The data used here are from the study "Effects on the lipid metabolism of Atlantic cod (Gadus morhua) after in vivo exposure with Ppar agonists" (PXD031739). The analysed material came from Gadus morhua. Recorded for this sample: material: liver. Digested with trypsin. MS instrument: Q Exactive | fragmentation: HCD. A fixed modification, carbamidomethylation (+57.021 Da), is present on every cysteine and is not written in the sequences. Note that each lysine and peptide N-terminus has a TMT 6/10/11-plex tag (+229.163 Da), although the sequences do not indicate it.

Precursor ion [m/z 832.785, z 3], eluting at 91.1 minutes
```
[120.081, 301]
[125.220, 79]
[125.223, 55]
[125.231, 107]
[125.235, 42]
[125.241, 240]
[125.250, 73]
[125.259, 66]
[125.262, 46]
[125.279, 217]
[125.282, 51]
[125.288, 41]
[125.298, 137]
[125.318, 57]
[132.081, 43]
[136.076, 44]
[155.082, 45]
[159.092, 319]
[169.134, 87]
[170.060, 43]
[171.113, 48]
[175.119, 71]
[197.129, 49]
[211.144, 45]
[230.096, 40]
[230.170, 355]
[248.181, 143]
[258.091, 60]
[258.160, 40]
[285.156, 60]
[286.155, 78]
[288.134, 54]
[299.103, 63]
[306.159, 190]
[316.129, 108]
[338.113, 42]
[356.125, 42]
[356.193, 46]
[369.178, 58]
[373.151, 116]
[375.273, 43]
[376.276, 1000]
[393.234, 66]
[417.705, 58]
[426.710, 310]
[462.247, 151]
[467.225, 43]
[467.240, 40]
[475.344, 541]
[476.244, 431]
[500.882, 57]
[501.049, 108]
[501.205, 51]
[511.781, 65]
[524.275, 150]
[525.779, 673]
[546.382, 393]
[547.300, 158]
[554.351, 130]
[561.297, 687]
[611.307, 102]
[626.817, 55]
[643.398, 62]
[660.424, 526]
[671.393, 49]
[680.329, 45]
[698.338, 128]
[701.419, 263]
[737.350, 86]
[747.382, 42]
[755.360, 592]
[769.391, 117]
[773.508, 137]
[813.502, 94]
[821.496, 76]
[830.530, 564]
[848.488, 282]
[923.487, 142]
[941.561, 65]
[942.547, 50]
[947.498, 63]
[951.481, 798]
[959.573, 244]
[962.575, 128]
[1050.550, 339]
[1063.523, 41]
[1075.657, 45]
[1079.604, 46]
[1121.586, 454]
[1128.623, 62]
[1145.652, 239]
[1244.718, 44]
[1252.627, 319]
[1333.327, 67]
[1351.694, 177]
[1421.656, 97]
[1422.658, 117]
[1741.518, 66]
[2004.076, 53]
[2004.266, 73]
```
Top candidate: YMSSGPVVAMVWEGLNAVK 99%
Calculated monoisotopic mass: 2495.3322 Da | Intensity explained: 56% | Neutral mass: 2495.333 Da | Stretches of unproven order: P6-V7
Matched peaks: 136.08 immonium Y, 155.08 int GP, 159.09 immonium W, 169.13 int PV-CO, 171.11 int VA, 197.13 int PV, 230.17 tag ion, 258.16 int VW-CO, 285.16 int GLN, 286.16 int VW, 288.13 int WE-CO, 316.13 int WE, 356.19 int GLNA, 373.15 int WEG, 376.28 y1, 393.23 b1, 475.34 y2, 524.28 b2, 546.38 y3, 611.31 b3, 643.40 y4-NH3, 660.42 y4, 680.33 b4-H2O, 698.34 b4, 737.35 b5-H2O, 755.36 b5, 773.51 y5, 813.50 y6-NH3, 830.53 y6, 923.49 a7, 941.56 y7-H2O, 942.55 y7-NH3, 951.48 b7, 959.57 y7, 1050.55 b8, 1121.59 b9, 1128.62 y8-NH3, 1145.65 y8, 1244.72 y9, 1252.63 b10, 1351.69 b11